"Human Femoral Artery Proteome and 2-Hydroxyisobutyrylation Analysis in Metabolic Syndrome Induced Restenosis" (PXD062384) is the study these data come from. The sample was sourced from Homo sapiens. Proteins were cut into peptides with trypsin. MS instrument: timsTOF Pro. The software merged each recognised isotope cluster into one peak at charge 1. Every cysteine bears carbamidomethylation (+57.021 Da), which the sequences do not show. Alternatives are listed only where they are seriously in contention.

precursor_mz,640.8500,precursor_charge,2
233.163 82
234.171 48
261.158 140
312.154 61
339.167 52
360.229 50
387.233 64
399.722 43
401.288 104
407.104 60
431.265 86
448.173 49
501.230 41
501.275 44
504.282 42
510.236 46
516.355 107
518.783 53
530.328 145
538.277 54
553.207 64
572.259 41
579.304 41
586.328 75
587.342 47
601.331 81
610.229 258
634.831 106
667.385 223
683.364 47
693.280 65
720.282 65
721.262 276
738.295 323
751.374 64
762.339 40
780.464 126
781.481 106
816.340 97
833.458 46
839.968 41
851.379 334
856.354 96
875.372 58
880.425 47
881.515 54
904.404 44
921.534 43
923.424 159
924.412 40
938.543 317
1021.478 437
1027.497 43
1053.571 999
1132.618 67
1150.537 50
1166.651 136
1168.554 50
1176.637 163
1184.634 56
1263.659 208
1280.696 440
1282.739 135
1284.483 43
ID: NLN(deam)GTLHELLR
Match probability: 99%
Modifications: deamidation on N3
Calculated mass: 1279.6884 Da
Share of listed intensity explained: 36%
Bonds covered: 8 of 10
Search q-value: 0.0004
Residues the ladder does not order: L9-R11
Labelled peaks: 401.288 y3 +LLR, 530.328 y4 +E, 667.385 y5 +H, 780.464 y6 +L, 881.515 y7 +T, 938.543 y8 +G, 1053.571 y9 +N(deam), 1166.651 y10 +L, 501.230 b5, 751.374 b7 +LH, 880.425 b8 +E, 518.783 y9-NH3^2, 1280.696 precursor